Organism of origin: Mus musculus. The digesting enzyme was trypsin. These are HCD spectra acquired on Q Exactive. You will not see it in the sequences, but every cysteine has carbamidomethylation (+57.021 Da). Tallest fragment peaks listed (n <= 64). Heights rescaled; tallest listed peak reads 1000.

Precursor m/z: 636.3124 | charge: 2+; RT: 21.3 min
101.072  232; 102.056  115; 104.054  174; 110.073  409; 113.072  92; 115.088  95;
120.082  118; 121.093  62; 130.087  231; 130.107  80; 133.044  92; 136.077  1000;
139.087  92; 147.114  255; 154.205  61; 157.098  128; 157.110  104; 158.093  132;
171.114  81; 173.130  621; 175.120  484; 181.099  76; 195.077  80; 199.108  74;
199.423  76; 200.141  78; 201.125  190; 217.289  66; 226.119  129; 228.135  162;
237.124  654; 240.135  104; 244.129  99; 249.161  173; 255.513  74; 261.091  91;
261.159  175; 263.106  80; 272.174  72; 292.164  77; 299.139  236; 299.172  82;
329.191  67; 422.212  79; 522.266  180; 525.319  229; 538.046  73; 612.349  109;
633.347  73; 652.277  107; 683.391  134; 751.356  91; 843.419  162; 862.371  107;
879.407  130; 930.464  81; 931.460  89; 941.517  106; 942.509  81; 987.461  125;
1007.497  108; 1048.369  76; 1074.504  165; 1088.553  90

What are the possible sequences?
TYKQVMEMNK (confidence 99%)

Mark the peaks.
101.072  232 Imm-Q; 102.056  115 Imm-E; 104.054  174 Imm-M; 110.073  409 none; 113.072  92 none; 115.088  95 none;
120.082  118 none; 121.093  62 none; 130.087  231 y(1)-NH3; 130.107  80 none; 133.044  92 none; 136.077  1000 Imm-Y;
139.087  92 none; 147.114  255 y(1); 154.205  61 none; 157.098  128 none; 157.110  104 none; 158.093  132 none;
171.114  81 none; 173.130  621 none; 175.120  484 none; 181.099  76 none; 195.077  80 none; 199.108  74 none;
199.423  76 none; 200.141  78 none; 201.125  190 none; 217.289  66 none; 226.119  129 none; 228.135  162 none;
237.124  654 a(2); 240.135  104 none; 244.129  99 y(2)-NH3; 249.161  173 none; 255.513  74 none; 261.091  91 none;
261.159  175 y(2); 263.106  80 none; 272.174  72 none; 292.164  77 none; 299.139  236 none; 299.172  82 none;
329.191  67 none; 422.212  79 none; 522.266  180 none; 525.319  229 none; 538.046  73 none; 612.349  109 none;
633.347  73 none; 652.277  107 y(5); 683.391  134 none; 751.356  91 y(6); 843.419  162 none; 862.371  107 y(7)-NH3;
879.407  130 y(7); 930.464  81 none; 931.460  89 none; 941.517  106 none; 942.509  81 none; 987.461  125 none;
1007.497  108 y(8); 1048.369  76 none; 1074.504  165 none; 1088.553  90 none

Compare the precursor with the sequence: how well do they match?
The mass error is +4.1 ppm, as the calculated m/z is 636.3098.

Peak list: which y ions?
y1, y2, y5, y6, y7 and y8.

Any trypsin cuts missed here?
The count is 1, after K3.

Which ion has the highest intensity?
That's Imm-Y at m/z 136.077, in other words the immonium ion of tyrosine.